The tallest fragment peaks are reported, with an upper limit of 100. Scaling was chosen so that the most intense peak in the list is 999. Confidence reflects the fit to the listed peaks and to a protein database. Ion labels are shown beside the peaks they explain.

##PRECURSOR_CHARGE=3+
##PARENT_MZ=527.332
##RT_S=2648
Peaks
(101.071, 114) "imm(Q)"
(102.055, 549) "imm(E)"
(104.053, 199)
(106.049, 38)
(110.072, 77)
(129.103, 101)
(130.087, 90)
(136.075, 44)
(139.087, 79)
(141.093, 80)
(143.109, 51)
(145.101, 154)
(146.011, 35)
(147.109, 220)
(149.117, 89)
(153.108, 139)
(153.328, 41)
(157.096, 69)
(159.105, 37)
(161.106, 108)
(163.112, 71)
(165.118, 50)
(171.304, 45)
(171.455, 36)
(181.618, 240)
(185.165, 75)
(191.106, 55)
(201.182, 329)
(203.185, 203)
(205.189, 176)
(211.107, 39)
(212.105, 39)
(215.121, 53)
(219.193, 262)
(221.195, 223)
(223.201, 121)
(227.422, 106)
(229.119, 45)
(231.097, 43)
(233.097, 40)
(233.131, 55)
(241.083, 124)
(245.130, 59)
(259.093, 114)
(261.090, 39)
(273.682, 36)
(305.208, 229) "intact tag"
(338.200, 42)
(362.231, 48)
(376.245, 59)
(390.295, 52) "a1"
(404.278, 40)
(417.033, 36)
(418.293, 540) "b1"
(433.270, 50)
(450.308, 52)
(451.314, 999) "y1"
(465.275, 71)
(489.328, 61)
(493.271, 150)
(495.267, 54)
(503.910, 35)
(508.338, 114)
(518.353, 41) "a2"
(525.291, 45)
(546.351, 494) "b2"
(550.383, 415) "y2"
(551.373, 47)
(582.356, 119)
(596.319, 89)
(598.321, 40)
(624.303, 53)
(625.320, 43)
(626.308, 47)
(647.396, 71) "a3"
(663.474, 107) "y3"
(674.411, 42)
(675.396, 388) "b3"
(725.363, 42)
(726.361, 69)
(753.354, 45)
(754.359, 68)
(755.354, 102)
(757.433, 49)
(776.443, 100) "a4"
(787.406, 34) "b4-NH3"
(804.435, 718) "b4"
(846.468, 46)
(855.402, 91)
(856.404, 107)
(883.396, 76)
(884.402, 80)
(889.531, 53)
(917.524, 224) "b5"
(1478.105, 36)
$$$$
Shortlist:
  [+304.2054]-LQEELLVK[+304.2054], high
Modified residues: an iTRAQ 8-plex tag on the N-terminus and an iTRAQ 8-plex tag on K8; Theoretical neutral mass: 1578.9806 Da; Share of listed intensity explained: 44%; Backbone bonds with an ion: 7 of 7; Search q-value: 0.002; Protein match: A-kinase anchoring protein 9 (AKAP9, A0A452EPF4); Neutral mass: 1578.974 Da

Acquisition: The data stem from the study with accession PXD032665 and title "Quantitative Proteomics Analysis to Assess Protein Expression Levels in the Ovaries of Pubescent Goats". The analysed material came from Capra hircus. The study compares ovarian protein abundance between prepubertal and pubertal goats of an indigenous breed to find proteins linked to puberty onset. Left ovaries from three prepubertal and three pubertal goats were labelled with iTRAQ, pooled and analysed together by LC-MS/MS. Recorded for this sample: strain: Anhui white goat; material: ovary; itraq mix: prepubertal and pubertal ovaries. Peptides were generated by digestion with trypsin. These spectra were measured on Q Exactive HF.